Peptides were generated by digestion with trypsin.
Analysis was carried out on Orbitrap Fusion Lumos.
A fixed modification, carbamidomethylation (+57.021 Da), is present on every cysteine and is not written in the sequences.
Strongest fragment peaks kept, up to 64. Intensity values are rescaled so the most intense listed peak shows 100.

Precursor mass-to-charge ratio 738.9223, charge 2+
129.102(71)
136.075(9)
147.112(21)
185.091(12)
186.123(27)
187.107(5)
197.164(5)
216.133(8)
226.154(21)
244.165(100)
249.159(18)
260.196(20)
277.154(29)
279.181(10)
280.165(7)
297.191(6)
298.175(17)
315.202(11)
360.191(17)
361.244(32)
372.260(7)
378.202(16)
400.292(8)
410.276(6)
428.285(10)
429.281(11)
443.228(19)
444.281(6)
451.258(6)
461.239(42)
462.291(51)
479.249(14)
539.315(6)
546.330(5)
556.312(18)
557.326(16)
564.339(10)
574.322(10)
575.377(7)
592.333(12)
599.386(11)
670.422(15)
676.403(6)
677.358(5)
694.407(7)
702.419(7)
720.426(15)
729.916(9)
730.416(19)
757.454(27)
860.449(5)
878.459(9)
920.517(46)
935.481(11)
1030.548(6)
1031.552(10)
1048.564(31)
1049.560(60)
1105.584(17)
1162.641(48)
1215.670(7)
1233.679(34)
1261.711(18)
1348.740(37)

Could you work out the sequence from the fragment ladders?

Charge 2+ and m/z 738.9223 put the neutral mass of the precursor at 1475.830 Da.

We read the y series from the C-terminus, starting from water plus a proton (19.018):
y1 147.112: +128.094 = K
y2 244.165: +97.053 = P
y3 372.260: +128.095 = K
y4 429.281: +57.021 = G
y6 599.386: +170.105 = possibly A + V, or G + L/I (order not shown)
y7 670.422: +71.036 = A
y8 757.454: +87.032 = S
y9 920.517: +163.063 = Y
y10 1049.560: +129.043 = E
y11 1162.641: +113.081 = L/I
y12 1261.711: +99.070 = V
y13 1348.740: +87.029 = S
Whole peptide (MH+) minus the last y ion: 128.10 = K

b series, read from the N-terminus, starting from a proton (1.007):
b2 216.133: +215.126 = possibly K + S (order not shown)
b3 315.202: +99.069 = V
b4 428.285: +113.083 = L/I
b5 557.326: +129.041 = E
b 878.459: +321.133 = an unresolved gap
b 935.481: +57.022 = G
b 1048.564: +113.083 = L/I
b 1105.584: +57.020 = G
b 1233.679: +128.095 = K
Delta (MH+ - H2O - last b): 225.15 = possibly K + P (order not shown)

KSVLEYSAGLGKPK matches; calculated mass 1475.835 Da. Caveat: nothing in these steps tells L from I.

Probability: 99%
Annotated peaks: y1-H2O 129.102; immonium Y 136.075; y1 147.112; int(GK) 186.123; int(SV) 187.107; b2 216.133; y2-H2O 226.154; y2 244.165; b3-H2O 297.191; b3-NH3 298.175; b3 315.202; y3 372.260; a4 400.292; b4-H2O 410.276; b4 428.285; y4 429.281; b5-H2O 539.315; b5 557.326; y6 599.386; y7 670.422; precursor-H2O²⁺ 729.916; precursor-NH3²⁺ 730.416; y8 757.454; b8-H2O 860.449; b8 878.459; y9 920.517; b9 935.481; b10-H2O 1030.548; b10 1048.564; y10 1049.560; b11 1105.584; y11 1162.641; b12-H2O 1215.670; b12 1233.679; y12 1261.711; y13 1348.740